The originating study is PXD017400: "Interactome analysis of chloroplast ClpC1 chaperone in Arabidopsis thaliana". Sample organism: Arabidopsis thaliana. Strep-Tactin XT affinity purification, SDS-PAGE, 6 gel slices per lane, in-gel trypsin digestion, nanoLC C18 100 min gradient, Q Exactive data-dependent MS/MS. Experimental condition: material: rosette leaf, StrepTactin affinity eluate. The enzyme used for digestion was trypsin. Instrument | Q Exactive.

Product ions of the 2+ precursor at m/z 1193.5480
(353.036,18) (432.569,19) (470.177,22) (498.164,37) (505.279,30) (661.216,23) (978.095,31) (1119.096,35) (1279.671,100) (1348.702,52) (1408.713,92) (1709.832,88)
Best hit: DGPMNYNWEGYAELIQMVQK (confidence 0.60)
Observed mass: 2385.081 Da
Fragment annotation:
y11: 1279.671
y12: 1408.713
b5-NH3: 498.164
y4: 505.279
b6-NH3: 661.216